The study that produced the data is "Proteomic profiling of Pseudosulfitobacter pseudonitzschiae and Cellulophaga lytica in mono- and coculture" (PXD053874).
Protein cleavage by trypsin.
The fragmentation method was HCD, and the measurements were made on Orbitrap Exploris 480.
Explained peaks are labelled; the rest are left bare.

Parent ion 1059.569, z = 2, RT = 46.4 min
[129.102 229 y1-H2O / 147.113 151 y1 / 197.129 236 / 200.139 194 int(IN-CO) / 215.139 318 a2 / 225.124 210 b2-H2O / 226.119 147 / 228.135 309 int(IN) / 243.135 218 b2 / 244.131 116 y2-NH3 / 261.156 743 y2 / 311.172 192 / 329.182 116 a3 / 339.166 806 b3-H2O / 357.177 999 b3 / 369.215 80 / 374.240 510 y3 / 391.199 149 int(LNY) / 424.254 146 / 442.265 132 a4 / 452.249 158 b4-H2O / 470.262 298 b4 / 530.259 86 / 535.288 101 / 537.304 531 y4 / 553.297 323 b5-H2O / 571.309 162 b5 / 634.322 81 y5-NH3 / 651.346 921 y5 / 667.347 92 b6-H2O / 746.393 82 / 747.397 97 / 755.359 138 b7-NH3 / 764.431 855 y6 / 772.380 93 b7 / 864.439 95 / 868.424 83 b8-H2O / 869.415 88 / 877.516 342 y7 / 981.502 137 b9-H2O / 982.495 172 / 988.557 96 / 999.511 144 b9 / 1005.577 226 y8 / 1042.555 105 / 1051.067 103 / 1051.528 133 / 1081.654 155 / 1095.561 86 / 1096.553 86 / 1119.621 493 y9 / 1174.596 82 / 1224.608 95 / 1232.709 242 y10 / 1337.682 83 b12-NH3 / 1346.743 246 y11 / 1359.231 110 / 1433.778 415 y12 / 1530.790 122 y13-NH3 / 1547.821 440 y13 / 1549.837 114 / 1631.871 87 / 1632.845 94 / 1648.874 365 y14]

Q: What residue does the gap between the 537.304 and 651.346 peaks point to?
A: They sit 114.042 apart, and that matches asparagine (N) (residue mass 114.043).

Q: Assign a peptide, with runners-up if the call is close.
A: EINLTNSNLNQILNYINK
ID confidence: firm, 99%

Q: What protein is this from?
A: Transcriptional regulator, AraC family (Celly_0454, F0R9G7, Cellulophaga lytica), residues 178 to 195.